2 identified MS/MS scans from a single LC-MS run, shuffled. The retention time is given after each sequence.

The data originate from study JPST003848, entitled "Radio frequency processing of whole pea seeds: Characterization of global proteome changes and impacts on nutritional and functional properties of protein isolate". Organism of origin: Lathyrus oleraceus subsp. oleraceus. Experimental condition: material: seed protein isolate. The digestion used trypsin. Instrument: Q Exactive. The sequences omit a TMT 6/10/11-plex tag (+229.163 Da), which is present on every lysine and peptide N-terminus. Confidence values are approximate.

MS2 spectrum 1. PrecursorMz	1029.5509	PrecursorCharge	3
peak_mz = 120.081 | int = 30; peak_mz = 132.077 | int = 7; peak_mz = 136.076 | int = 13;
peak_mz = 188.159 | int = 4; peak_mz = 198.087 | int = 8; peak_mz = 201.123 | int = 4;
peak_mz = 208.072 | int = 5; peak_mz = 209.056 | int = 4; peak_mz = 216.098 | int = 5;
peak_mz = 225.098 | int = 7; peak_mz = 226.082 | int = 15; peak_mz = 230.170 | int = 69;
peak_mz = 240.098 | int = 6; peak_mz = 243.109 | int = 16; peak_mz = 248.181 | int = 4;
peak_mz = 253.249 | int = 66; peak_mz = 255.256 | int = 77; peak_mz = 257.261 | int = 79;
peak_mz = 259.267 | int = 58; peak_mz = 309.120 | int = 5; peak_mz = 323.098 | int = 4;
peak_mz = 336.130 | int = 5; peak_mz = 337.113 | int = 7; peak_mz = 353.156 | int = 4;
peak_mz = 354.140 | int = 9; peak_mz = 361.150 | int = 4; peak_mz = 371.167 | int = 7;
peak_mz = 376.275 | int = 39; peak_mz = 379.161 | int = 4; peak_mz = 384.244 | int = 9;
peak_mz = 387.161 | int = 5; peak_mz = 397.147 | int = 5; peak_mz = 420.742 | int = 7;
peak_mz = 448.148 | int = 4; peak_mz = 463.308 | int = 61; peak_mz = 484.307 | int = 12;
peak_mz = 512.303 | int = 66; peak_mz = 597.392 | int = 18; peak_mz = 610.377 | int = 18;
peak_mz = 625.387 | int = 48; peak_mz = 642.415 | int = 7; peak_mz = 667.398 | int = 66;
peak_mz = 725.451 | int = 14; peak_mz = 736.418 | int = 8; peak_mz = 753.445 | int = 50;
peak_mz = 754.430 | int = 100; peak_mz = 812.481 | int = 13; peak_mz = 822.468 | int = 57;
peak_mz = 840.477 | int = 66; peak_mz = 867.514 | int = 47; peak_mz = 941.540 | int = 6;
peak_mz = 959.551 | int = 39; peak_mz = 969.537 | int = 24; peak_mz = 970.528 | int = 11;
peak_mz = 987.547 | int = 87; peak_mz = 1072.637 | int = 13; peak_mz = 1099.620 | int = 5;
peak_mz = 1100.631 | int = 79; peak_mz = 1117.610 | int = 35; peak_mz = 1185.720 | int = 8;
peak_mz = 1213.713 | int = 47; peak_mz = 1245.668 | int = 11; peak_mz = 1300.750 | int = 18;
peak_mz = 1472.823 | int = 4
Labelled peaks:
120.08: immonium F
136.08: immonium Y
198.09: internal QS-H2O
201.12: internal LS
216.10: internal QS
230.17: tag ion
243.11: internal NQ
361.15: internal QSY-H2O
371.17: internal QNQ
376.28: y1
379.16: internal QSY
384.24: b2
387.16: internal SGNQ
463.31: y2
484.31: a3
512.30: b3
597.39: a4
610.38: y3
625.39: b4
667.40: y4
725.45: a5
736.42: b5-NH3
753.45: b5
754.43: y5
812.48: a6
822.47: b6-H2O
840.48: b6
867.51: y6
959.55: a7
969.54: b7-H2O
970.53: b7-NH3
987.55: b7
1072.64: a8
1100.63: b8
1117.61: y8
1185.72: a9
1213.71: b9
1245.67: y9
1300.75: b10
Best candidate: PGQLQSFLLSGNQNQQSYLSGFSK [99%]
tR = 79.3 min

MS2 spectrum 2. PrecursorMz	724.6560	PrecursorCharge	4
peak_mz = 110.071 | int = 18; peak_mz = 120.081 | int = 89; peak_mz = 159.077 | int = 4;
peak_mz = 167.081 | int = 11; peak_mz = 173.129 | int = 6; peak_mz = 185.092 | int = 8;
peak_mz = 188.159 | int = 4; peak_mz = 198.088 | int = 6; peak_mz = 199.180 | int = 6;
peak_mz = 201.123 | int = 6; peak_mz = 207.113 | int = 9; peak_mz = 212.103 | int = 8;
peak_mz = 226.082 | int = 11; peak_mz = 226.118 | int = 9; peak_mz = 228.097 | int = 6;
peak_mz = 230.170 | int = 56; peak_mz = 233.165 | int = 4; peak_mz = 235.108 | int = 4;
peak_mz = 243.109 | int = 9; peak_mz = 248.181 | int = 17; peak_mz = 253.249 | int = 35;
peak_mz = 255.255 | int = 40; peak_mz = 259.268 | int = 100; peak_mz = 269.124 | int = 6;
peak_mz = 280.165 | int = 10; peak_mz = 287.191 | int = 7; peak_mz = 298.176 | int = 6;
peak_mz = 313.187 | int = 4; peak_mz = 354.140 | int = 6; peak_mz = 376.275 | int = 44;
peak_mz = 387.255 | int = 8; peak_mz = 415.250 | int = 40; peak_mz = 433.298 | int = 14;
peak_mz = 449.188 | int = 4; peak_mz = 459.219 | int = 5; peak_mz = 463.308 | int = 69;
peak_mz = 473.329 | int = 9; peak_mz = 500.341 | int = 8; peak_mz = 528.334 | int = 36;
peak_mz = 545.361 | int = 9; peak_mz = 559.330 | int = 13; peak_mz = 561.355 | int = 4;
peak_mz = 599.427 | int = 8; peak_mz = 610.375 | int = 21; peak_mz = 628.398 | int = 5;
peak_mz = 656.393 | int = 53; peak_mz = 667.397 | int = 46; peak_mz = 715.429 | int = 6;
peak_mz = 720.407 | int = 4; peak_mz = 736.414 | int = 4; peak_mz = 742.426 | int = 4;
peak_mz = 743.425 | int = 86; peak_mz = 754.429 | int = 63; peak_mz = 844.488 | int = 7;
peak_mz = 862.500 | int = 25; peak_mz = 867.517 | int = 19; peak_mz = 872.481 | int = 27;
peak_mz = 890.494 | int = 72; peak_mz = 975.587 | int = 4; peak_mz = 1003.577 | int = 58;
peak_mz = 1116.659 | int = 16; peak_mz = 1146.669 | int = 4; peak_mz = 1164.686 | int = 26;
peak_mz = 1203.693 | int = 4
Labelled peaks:
120.08: immonium F
159.08: internal GT
167.08: internal PS-H2O
173.13: internal LS-CO
185.09: internal PS
201.12: internal LS
207.11: internal SF-CO
226.12: internal QP
230.17: tag ion
235.11: internal SF
243.11: internal QN
280.17: internal PSL-H2O
287.19: b1
298.18: internal PSL
376.28: y1
387.26: a2
415.25: b2
463.31: y2
500.34: a3
528.33: b3
610.38: y3
628.40: a4
656.39: b4
667.40: y4
715.43: a5
736.41: y5-H2O
743.43: b5
754.43: y5
862.50: a6
867.52: y6
872.48: b6-H2O
890.49: b6
975.59: a7
1003.58: b7
1116.66: b8
1146.67: y9-H2O
1164.69: y9
1203.69: b9
Best candidate: GQLQSFLLSGTQNQPSLLSGFSK [99%]
tR = 84.5 min